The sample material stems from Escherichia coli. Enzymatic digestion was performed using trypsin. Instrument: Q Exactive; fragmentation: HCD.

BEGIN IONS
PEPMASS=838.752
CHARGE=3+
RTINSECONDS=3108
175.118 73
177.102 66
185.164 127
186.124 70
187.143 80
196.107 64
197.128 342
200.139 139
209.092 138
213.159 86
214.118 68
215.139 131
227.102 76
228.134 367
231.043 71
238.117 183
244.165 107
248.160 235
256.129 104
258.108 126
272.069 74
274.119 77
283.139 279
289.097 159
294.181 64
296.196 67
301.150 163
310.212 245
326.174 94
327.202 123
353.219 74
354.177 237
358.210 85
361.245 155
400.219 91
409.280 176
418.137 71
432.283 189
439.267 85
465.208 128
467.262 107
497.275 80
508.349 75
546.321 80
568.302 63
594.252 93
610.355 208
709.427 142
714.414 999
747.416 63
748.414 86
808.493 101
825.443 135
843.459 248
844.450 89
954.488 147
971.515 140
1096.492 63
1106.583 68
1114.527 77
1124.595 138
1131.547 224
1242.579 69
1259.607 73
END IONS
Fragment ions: y2 +TK (248.160) | y3 +L (361.245) | y4 +A (432.283) | y5 +N (546.321) | y7 +PA (714.414) | y8 +E (843.459) | y9 +Q (971.515) | y10 +C[Carbamidomethyl] (1131.547) | y11 +Q (1259.607) | b2 +[Carbamidomethyl]-DK (301.150) | b4 +PV (497.275) | b5 +I (610.355) | b6 +V (709.427) | b7 +V (808.493) | b11 (1124.595) | y8-H2O (825.443) | y9-NH3 (954.488) | y10-NH3 (1114.527) | y11-NH3 (1242.579) | b2-H2O (283.139) | b11-H2O (1106.583) | VI-CO internal (185.164) | LT-CO internal (187.143) | PV internal (197.128) | EP-H2O internal (209.092) | VI internal (213.159) | LT internal (215.139) | EP internal (227.102) | QE internal (258.108) | QC[Carbamidomethyl] internal (289.097) | PVI internal (310.212) | PANA internal (354.177) | NALT internal (400.219) | PVIV internal (409.280) | C[Carbamidomethyl]QE internal (418.137) | PANAL internal (467.262) | PVIVV internal (508.349)
Suggested sequence: [Carbamidomethyl]-DKPVIVVDGSGMQC[Carbamidomethyl]QEPANALTK (prob. 0.70)